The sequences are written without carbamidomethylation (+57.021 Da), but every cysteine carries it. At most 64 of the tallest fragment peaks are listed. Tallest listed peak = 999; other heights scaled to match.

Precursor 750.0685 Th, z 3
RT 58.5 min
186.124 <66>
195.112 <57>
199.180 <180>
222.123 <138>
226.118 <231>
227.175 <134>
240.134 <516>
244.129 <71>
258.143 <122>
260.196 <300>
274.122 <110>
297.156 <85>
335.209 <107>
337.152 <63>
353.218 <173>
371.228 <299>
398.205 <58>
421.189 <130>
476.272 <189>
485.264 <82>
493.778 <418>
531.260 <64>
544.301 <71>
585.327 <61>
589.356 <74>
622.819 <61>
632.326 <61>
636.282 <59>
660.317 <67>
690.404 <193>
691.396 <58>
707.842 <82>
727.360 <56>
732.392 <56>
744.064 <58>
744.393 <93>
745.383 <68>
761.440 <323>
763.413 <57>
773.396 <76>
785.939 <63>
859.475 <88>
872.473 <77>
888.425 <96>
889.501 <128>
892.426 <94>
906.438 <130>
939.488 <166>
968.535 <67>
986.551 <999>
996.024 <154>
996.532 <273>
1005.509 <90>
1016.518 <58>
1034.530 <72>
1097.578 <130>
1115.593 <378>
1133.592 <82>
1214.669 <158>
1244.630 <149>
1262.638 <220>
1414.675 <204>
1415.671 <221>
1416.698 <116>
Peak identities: 260.196 -> y2; 476.272 -> y4; 589.356 -> y5; 690.404 -> y6; 761.440 -> y7; 889.501 -> y8; 986.551 -> y9; 493.778 -> y9++; 1115.593 -> y10; 1214.669 -> y11; 785.939 -> y14++; 859.475 -> y15++; 939.488 -> y16++; 996.024 -> y17++; 258.143 -> b2; 371.228 -> b3; 531.260 -> b4; 906.438 -> b7; 1034.530 -> b8; 1133.592 -> b9; 1262.638 -> b10; 744.393 -> b12++; 872.473 -> y8-NH3; 968.535 -> y9-H2O; 485.264 -> y9-NH3++; 1097.578 -> y10-H2O; 240.134 -> b2-H2O; 353.218 -> b3-H2O; 660.317 -> b5-H2O; 773.396 -> b6-H2O; 888.425 -> b7-H2O; 1016.518 -> b8-H2O; 1244.630 -> b10-H2O; 622.819 -> b10-H2O++; 744.064 -> precursor-H2O+++; 226.118 -> int PQ; 244.129 -> int DK; 274.122 -> int LC; 297.156 -> int PQA; 398.205 -> int PQAT; 421.189 -> int LCF; 996.532 -> y17++ M+1
Match: EKLCFLDKVEPQATISEIK (confidence 0.99)
Theoretical neutral mass: 2247.1821 Da; Error: +0.7 ppm; Order taken from the database: E1-K2, L6-D7, S16-E17, I18-K19

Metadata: This one is from Mus musculus. The proteins had been digested by trypsin. Instrument and fragmentation method: Q Exactive HF, HCD.